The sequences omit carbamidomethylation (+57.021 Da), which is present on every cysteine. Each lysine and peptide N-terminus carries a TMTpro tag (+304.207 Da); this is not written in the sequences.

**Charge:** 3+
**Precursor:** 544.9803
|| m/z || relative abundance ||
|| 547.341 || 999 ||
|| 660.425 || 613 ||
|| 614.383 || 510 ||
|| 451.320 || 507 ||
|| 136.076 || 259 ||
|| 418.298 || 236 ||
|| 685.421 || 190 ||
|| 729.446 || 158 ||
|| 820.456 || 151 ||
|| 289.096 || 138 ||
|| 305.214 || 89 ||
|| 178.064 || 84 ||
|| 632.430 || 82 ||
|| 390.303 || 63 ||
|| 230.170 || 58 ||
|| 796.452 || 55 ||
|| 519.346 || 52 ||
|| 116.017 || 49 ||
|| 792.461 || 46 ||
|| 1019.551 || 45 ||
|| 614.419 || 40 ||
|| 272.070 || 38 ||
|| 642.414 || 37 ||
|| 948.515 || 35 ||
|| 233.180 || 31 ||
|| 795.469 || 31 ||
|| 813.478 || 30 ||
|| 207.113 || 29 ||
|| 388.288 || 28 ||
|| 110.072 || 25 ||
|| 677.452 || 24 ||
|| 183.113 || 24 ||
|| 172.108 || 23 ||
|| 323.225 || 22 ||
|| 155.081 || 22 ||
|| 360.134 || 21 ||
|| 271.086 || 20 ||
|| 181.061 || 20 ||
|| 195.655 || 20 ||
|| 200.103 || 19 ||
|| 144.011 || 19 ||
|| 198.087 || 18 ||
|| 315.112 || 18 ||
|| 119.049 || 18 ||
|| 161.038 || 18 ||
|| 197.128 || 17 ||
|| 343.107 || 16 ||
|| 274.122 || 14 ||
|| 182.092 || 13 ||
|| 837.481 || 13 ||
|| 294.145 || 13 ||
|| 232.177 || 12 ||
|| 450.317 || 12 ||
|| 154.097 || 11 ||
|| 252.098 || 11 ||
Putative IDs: {"IEICQAYK": 0.99}
Formula: C61[13C]14H123N13[15N]4O20S
Calculated monoisotopic mass: 1631.9202 Da
Share of listed intensity explained: 82%
Bond coverage: 7 of 7
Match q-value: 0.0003
Protein's organism: Python bivittatus
Fragment annotation: 451.320 is y1 +K, 614.383 is y2 +Y, 685.421 is y3 +A, 813.478 is y4 +Q, 418.298 is b1 +I, 547.341 is b2 +E, 660.425 is b3 +I, 820.456 is b4 +C, 948.515 is b5 +Q, 1019.551 is b6 +A, 795.469 is y4-H2O, 796.452 is y4-NH3, 642.414 is b3-H2O, 390.303 is a1, 519.346 is a2, 632.430 is a3, 792.461 is a4, 172.108 is QA-CO internal, 200.103 is QA internal, 274.122 is IC internal, 289.096 is CQ internal, 360.134 is CQA internal, 136.076 is Y immonium, 305.214 is tag ion

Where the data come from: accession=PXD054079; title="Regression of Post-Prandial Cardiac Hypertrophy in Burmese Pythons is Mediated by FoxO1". Material from Python bivittatus was analysed. Sample details: material: heart ventricle tissue; mixed: pooled feeding timepoints (TMT multiplex). The sample was digested using trypsin. Mass spectrometer: Q Exactive HF-X. Peaks come from MaxQuant's processed lists, in which most multiply charged fragments are given as 1+.